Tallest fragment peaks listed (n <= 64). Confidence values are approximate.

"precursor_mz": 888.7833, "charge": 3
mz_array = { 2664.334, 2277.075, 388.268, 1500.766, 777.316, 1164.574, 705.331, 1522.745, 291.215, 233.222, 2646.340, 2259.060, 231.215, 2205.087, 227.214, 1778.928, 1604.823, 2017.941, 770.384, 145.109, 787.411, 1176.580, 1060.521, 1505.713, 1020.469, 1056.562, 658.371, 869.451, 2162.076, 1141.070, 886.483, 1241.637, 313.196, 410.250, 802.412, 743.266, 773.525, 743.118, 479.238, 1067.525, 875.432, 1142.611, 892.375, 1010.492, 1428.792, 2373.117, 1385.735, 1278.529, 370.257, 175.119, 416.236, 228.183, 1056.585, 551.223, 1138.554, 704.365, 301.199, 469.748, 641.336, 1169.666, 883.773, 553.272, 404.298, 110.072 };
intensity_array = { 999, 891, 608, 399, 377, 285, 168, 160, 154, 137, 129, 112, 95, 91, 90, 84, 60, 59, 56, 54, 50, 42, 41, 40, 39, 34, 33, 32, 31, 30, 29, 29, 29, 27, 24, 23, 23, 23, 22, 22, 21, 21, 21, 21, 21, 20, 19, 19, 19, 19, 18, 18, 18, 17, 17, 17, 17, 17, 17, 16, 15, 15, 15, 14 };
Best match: (itraq4)-DRLEEVIGLSEDPELWNDPK(itraq4) + a sodium ion in place of a proton (+21.982 Da) (site open) (good)
Species: Neisseria gonorrhoeae
Neutral mass: 2663.328 Da
Assigned peaks: 145.109 whole tag, 291.215 y1, 370.257 y2-H2O, 388.268 y2, 416.236 b2, 469.748 y6++, 551.223 internal LWND(na), 641.336 b4-NH3, 658.371 b4, 770.384 b5-NH3, 777.316 internal PELWND(na), 787.411 b5, 802.412 y19+++, 869.451 b6-NH3, 886.483 b6, 1056.585 b8, 1067.525 y7, 1164.574 y8, 1169.666 b9, 1385.735 b11, 1500.766 b12, 2259.060 b18-H2O, 2277.075 b18, 2664.334 p

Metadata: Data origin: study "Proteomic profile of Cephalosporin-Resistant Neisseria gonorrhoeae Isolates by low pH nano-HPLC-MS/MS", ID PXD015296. Sample species: Neisseria gonorrhoeae. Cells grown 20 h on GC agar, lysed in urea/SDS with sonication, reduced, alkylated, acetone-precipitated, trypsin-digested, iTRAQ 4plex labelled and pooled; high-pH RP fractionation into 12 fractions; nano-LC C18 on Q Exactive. Experimental condition: material: cells; medium: GC agar; time: 20 h growth; extract: whole-cell lysate, tryptic peptides; itraq channels: reference strain ATCC 49226 (114) and three cephalosporin-resistant clinical isolates (115, 116, 117). The digestion used trypsin. The data come from Q Exactive.